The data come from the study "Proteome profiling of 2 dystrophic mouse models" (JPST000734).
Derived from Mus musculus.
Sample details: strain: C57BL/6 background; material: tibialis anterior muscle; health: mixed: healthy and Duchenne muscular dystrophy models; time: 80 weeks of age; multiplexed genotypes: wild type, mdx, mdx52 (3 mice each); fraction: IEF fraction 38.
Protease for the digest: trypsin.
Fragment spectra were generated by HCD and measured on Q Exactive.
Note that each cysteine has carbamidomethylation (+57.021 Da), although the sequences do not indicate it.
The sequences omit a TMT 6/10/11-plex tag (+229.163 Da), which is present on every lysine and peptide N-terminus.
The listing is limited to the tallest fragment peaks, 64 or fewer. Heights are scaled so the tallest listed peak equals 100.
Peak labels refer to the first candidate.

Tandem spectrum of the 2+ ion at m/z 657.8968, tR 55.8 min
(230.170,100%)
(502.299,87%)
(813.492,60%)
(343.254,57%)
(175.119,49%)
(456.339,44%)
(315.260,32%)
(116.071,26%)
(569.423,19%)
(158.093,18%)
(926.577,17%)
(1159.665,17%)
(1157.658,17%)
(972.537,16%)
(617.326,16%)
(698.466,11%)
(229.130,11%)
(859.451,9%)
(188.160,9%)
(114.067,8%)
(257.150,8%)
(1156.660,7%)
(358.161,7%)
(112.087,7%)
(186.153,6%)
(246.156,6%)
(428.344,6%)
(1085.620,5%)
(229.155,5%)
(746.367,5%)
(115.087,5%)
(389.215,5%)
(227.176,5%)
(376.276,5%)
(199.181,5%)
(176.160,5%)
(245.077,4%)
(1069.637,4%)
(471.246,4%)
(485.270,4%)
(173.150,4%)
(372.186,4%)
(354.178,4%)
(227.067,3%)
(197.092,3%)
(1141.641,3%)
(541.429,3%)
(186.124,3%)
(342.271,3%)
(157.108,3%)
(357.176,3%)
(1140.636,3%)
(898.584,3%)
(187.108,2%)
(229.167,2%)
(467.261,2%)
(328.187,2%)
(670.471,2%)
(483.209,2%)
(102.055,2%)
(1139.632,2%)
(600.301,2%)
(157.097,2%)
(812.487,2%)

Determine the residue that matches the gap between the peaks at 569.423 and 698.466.
Gap of 129.043 observed, consistent with residue mass 129.043 for glutamate (E).

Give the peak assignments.
  175.119 y1 +R
  246.156 y2 +A
  389.215 y3 +E[+14.0157]
  502.299 y4 +L
  617.326 y5 +D
  746.367 y6 +E
  859.451 y7 +I
  972.537 y8 +L
  343.254 b1 +L
  456.339 b2 +L
  569.423 b3 +I
  698.466 b4 +E
  813.492 b5 +D
  926.577 b6 +L
  1069.637 b7 +E[+14.0157]
  157.108 y1-18
  158.093 y1-17
  229.130 y2-17
  372.186 y3-17
  485.270 y4-17
  600.301 y5-17
  315.260 a1
  428.344 a2
  541.429 a3
  670.471 a4
  898.584 a6
  199.181 int(LI-28)
  227.067 int(ED-18)
  227.176 int(LI)
  229.155 int(LE[+14.0157]-28)
  245.077 int(ED)
  257.150 int(LE[+14.0157])
  328.187 int(LE[+14.0157]A)
  358.161 int(IED)
  471.246 int(LIED)
  102.055 immonium E
  112.087 immonium R-17
  230.170 intact tag

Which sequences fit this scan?
  LLIEDLE[+14.0157]AR - 90%

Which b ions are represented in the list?
b1, b2, b3, b4, b5, b6 and b7.

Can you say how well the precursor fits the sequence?
We calculate m/z 657.8952, so the error is +2.5 ppm.

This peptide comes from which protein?
NADH dehydrogenase [ubiquinone] 1 alpha subcomplex subunit 13 (Ndufa13, Q9ERS2), residues 60 to 68.